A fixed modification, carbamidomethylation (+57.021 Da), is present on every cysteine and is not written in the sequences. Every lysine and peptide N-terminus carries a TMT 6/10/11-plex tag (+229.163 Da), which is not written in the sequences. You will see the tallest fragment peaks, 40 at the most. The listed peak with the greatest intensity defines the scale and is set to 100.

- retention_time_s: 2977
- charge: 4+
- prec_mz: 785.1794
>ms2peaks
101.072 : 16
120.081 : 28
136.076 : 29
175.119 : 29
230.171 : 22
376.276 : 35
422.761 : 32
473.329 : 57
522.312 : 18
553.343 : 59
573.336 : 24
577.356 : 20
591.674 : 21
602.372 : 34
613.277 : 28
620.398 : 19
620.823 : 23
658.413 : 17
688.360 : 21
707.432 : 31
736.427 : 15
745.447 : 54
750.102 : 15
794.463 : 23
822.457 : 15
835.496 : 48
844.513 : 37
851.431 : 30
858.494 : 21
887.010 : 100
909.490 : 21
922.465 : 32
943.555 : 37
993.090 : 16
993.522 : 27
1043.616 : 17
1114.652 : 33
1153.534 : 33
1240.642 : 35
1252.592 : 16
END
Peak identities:
* 175.119 = y1
* 573.336 = y5
* 688.360 = y6
* 851.431 = y7
* 922.465 = y8
* 1153.534 = y10
* 1252.592 = y11
* 553.343 = b5²⁺
* 658.413 = b7²⁺
* 794.463 = b11²⁺
* 858.494 = b12²⁺
* 887.010 = b13²⁺
* 943.555 = b14²⁺
* 993.090 = b15²⁺
* 101.072 = Q immonium
* 136.076 = Y immonium
* 230.171 = intact tag
Leading candidate: YQNLKPIGSGAQGIVCAAYDAVLDR
Match confidence: confident
Other contenders: none
Molecular formula: C133[13C]8H227N35[15N]2O41S
Monoisotopic mass: 3136.6745 Da
Mass error: +4.5 ppm
Explained intensity: 44%
Cleavages seen: 12 of 24
From protein: Mitogen-activated protein kinase 10 (Mapk10, P49187)
Residues: 64-88
Organism: Rattus norvegicus
Observed mass: 3136.688 Da
Order not fixed by the main ion series: Y1-K5, P6-I7, G8-A11, C16-A17, A21-D24

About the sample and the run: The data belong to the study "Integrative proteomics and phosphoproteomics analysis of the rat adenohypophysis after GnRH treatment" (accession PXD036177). The sample under study is from Rattus norvegicus. The sample: material: adenohypophysis; multiplexed conditions: negative control and GnRH (gonadorelin) treated. The digest was prepared with trypsin. Spectra from Q Exactive HF, fragmentation method HCD.